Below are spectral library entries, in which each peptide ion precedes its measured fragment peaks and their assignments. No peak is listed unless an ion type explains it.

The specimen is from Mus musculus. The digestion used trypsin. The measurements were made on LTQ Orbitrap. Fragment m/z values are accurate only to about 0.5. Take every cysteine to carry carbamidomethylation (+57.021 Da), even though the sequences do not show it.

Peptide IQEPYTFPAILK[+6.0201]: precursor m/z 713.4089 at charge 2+
	pk 225.14 5 "b2-NH3"
	pk 242.08 13 "b2"
	pk 266.33 3 "y2"
	pk 354.25 4 "b3-NH3"
	pk 371.14 32 "b3"
	pk 372.20 8 "b3 M+1"
	pk 547.55 15 "y5"
	pk 548.48 3 "y5 M+1"
	pk 593.03 13 "y10 2+"
	pk 657.19 8 "y11 2+"
	pk 694.54 15 "y6"
	pk 704.15 31 "precursor-H2O 2+"
	pk 732.48 5 "b6"
	pk 795.62 3 "y7"
	pk 879.35 8 "b7"
	pk 1055.71 100 "y9"
	pk 1056.69 51 "y9 M+1"
	pk 1160.69 5 "b10"
	pk 1184.74 62 "y10"
	pk 1185.74 42 "y10 M+1"
Probability: 0.99

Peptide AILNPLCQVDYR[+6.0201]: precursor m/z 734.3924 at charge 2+
	pk 298.21 6 "b3"
	pk 344.33 22 "y2"
	pk 412.20 39 "b4"
	pk 459.19 20 "y3"
	pk 528.85 22 "y8 2+"
	pk 585.74 33 "y9 2+"
	pk 605.48 5 "b6-NH3"
	pk 622.39 4 "b6"
	pk 642.28 45 "y10 2+"
	pk 765.33 6 "b7-NH3"
	pk 846.41 14 "y6"
	pk 910.48 4 "b8"
	pk 959.49 5 "y7"
	pk 1009.38 14 "b9"
	pk 1056.48 100 "y8"
	pk 1124.44 27 "b10"
	pk 1152.62 8 "y9-H2O"
	pk 1170.48 32 "y9"
	pk 1283.58 4 "y10"
Probability: 0.99

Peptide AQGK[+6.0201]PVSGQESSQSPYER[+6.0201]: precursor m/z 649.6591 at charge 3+
	pk 494.78 33 "b10 2+"
	pk 570.43 88 "y4"
	pk 571.48 20 "y4 M+1"
	pk 581.85 28 "b12 2+"
	pk 587.41 19 "b6"
	pk 637.03 63 "b13-H2O 2+ or y11 2+"
	pk 657.50 74 "y5"
	pk 658.37 29 "y5 M+1"
	pk 674.50 8 "b7"
	pk 689.30 49 "b14 2+"
	pk 767.48 16 "y6-H2O"
	pk 778.96 18 "y14 2+"
	pk 785.52 40 "y6"
	pk 786.49 8 "y6 M+1"
	pk 854.57 15 "y7-H2O"
	pk 859.51 11 "b9"
	pk 872.47 32 "y7"
	pk 874.76 100 "y16 2+"
	pk 884.24 25 "b17 2+"
	pk 941.52 12 "y8-H2O"
	pk 959.61 31 "y8"
	pk 960.59 9 "y8 M+1"
	pk 988.59 21 "b10"
Probability: 0.99

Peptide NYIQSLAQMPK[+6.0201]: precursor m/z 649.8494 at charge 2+
	pk 250.20 24 "y2"
	pk 278.23 16 "b2"
	pk 381.10 19 "y3"
	pk 391.25 57 "b3"
	pk 509.29 22 "y4"
	pk 519.13 19 "b4"
	pk 580.12 32 "y5"
	pk 606.26 18 "b5"
	pk 640.65 79 "precursor-H2O 2+"
	pk 693.25 16 "y6"
	pk 719.14 14 "b6"
	pk 780.34 44 "y7"
	pk 790.30 9 "b7"
	pk 908.37 100 "y8"
	pk 918.42 12 "b8"
	pk 1021.47 29 "y9"
	pk 1049.33 26 "b9"
Probability: 0.99

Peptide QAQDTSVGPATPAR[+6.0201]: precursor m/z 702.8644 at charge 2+
	pk 348.99 19 "y3"
	pk 450.19 5 "y4"
	pk 527.16 19 "b5-NH3"
	pk 614.05 3 "b6-NH3"
	pk 618.31 16 "y6"
	pk 619.25 3 "y6 M+1"
	pk 675.33 40 "y7"
	pk 693.70 100 "precursor-H2O 2+"
	pk 730.32 5 "b7"
	pk 770.24 3 "b8-NH3"
	pk 774.38 10 "y8"
	pk 787.23 4 "b8"
	pk 861.15 16 "y9"
	pk 955.24 3 "b10"
	pk 962.47 4 "y10"
	pk 1056.23 6 "b11"
Probability: 0.99

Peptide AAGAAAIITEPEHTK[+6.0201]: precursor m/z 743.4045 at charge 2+
	pk 342.08 9 "b5"
	pk 391.31 8 "y3"
	pk 395.20 7 "b6-H2O"
	pk 413.18 26 "b6"
	pk 508.25 13 "b7-H2O"
	pk 526.11 36 "b7"
	pk 599.29 15 "y5-H2O or y11-H2O 2+"
	pk 608.27 7 "y11 2+"
	pk 611.19 6 "a8"
	pk 617.23 65 "y5"
	pk 621.39 8 "b8-H2O"
	pk 639.31 24 "b8"
	pk 728.34 23 "y6-H2O"
	pk 829.25 11 "y7-H2O"
	pk 847.27 79 "y7"
	pk 848.43 7 "y7 M+1"
	pk 869.27 12 "b10"
	pk 942.50 8 "y8-H2O"
	pk 960.39 100 "y8"
	pk 1073.44 42 "y9"
	pk 1144.34 32 "y10"
	pk 1232.33 18 "b13"
Probability: 0.99